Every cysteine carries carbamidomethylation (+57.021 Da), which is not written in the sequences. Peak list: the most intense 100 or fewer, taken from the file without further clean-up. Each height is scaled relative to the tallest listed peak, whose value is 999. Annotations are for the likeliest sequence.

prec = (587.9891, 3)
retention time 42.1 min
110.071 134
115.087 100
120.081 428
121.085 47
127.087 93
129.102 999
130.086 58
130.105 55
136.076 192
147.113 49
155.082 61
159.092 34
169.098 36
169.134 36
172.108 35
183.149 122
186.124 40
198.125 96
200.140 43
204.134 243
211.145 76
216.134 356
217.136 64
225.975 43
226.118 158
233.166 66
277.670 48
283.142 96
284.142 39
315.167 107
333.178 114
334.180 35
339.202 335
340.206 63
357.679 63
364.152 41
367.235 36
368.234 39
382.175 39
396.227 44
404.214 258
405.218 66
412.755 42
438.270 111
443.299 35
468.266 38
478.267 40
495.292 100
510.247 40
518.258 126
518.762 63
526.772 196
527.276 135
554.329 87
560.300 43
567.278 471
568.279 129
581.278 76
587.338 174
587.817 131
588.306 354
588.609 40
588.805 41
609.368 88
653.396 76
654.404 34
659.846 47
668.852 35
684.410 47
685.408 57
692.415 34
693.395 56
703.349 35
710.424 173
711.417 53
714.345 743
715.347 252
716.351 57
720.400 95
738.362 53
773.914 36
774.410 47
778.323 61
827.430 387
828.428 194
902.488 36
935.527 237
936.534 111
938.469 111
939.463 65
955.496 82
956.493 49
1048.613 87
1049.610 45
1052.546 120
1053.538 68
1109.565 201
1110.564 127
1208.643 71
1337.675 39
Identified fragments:
147.113	y1
204.134	y2
333.178	y3
404.214	y4
567.278	y5
714.345	y6
357.679	y6(2+)
827.430	y7
955.496	y8
1052.546	y9
526.772	y9(2+)
1109.565	y10
1208.643	y11
668.852	y12(2+)
773.914	y14(2+)
216.134	b2
554.329	b5
277.670	b5(2+)
653.396	b6
710.424	b7
935.527	b9
468.266	b9(2+)
1048.613	b10
129.102	y1-H2O
130.086	y1-NH3
186.124	y2-H2O
315.167	y3-H2O
938.469	y8-NH3
518.258	y9-NH3(2+)
659.846	y12-H2O(2+)
198.125	b2-H2O
692.415	b7-H2O
693.395	b7-NH3
127.087	internal-GP-CO
155.082	internal-GP
183.149	internal-PL-CO
211.145	internal-PL
226.118	internal-PQ
283.142	internal-GPQ
339.202	internal-PLQ
364.152	internal-YAE
382.175	internal-FYA
396.227	internal-GPQL
438.270	internal-PLQV
495.292	internal-PLQVG
120.081	imm(F)
136.076	imm(Y)
121.085	imm(F) isotope
130.105	y1-H2O isotope
217.136	b2 isotope
284.142	internal-GPQ isotope
334.180	y3 isotope
340.206	internal-PLQ isotope
405.218	y4 isotope
518.762	y9-NH3(2+) isotope
527.276	y9(2+) isotope
568.279	y5 isotope
654.404	b6 isotope
715.347	y6 isotope
716.351	y6 2nd isotope
774.410	y14(2+) isotope
828.428	y7 isotope
936.534	b9 isotope
956.493	y8 isotope
1049.610	b10 isotope
1110.564	y10 isotope
Likeliest peptide: SKPLQVGPQLFYAEGK
Certainty: almost certain
PTMs: none | Elemental formula: C82H128N20O23 | Calculated mass: 1760.9461 Da | Matched intensity: 80% | Bond coverage: 13 of 15 | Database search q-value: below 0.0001 | Observed mass: 1760.945 Da | Order not shown by the fragments: S1-K2, P3-L4

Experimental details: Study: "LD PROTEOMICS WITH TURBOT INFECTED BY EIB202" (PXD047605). Source organism: Scophthalmus maximus. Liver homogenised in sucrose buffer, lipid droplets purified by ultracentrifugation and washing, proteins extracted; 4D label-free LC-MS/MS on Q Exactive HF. Experimental condition: material: liver lipid droplets; time: 48 hours post-injection; treatment: PBS injection (control). Proteolytic enzyme: trypsin. Instrument: Q Exactive HF; fragmentation: HCD.